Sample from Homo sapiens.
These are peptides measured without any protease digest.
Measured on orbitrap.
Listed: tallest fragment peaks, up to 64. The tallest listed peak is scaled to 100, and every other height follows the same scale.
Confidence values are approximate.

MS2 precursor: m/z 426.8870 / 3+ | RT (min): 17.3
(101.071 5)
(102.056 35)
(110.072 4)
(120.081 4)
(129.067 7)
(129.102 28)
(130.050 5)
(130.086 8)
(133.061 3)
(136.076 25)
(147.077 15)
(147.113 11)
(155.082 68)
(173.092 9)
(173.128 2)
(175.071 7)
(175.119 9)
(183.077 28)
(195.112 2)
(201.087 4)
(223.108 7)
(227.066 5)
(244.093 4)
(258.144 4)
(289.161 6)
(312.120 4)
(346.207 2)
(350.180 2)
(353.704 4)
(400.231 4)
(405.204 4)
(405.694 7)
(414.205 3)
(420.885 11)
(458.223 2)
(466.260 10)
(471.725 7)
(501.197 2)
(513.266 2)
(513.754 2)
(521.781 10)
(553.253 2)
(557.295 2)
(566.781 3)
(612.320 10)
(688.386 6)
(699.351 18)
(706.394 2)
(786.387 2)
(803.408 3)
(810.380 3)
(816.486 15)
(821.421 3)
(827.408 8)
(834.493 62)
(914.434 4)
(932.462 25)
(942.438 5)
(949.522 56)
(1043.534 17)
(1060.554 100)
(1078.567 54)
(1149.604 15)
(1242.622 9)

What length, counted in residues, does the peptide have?
11 residues long.

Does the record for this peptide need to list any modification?
No, none.

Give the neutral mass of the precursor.
1277.639 Da, i.e. (m/z − 1.00728) × 3.

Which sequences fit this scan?
EAEDGFRKAQK
Estimated confidence: almost certain
Other contenders: n/a

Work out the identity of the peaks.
[(147.11, "y1"), (346.21, "y3"), (834.49, "y7"), (949.52, "y8"), (1078.57, "y9"), (1149.60, "y10"), (201.09, "b2"), (566.78, "b10^2"), (129.10, "y1-18"), (130.09, "y1-17"), (258.14, "y2-17"), (466.26, "y8-18^2"), (1060.55, "y9-18"), (183.08, "b2-18"), (312.12, "b3-18"), (458.22, "b8-18^2"), (102.06, "a1"), (173.09, "a2"), (420.89, "prec-18^3"), (101.07, "imm(Q)"), (120.08, "imm(F)")]
Another precursor seems to contribute: SSYDQSSVHNR, 3+, precursor 427.19. Ions: b2 175.07, y1 175.12, y2 289.16, y5 612.32, y6 699.35, y7 827.41, y8 942.44